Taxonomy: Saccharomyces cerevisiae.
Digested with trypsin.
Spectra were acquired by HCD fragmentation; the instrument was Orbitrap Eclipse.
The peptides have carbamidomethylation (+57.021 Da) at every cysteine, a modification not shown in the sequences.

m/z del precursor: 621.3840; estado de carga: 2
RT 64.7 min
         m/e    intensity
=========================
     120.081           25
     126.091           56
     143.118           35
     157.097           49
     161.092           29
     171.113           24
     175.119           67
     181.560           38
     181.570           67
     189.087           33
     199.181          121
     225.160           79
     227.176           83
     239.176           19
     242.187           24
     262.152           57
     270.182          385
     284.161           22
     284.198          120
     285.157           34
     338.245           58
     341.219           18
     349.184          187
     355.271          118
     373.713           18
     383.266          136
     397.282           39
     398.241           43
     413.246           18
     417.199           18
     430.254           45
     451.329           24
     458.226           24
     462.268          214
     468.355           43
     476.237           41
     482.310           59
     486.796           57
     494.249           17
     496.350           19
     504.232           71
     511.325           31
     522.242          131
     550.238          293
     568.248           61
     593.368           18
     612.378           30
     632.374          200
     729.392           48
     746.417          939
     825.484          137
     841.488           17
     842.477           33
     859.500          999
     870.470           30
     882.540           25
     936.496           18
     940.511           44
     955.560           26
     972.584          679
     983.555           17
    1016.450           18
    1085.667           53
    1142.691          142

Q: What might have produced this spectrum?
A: VGILLNK(ac)LSSR
Reliability: secure, 99%
Competing matches: none found

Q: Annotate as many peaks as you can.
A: 126.091 [imm K(ac)-17], 143.118 [imm K(ac)], 157.097 [b(2)], 171.113 [internal GI], 175.119 [y(1)], 199.181 [internal IL-28], 227.176 [internal IL], 242.187 [a(3)], 262.152 [y(2)], 270.182 [b(3)], 284.198 [internal K(ac)L], 285.157 [internal NK(ac)], 341.219 [internal LLN], 349.184 [y(3)], 355.271 [a(4)], 373.713 [y(6)^2], 383.266 [b(4)], 397.282 [internal GILL], 398.241 [internal LNK(ac)], 430.254 [y(7)^2], 462.268 [y(4)], 468.355 [a(5)], 486.796 [y(8)^2], 496.350 [b(5)], 511.325 [internal LLNK(ac)], 593.368 [b(6)-17], 612.378 [precursor-18^2], 632.374 [y(5)], 729.392 [y(6)-17], 746.417 [y(6)], 841.488 [y(7)-18], 842.477 [y(7)-17], 859.500 [y(7)], 955.560 [y(8)-17], 972.584 [y(8)], 1085.667 [y(9)], 1142.691 [y(10)]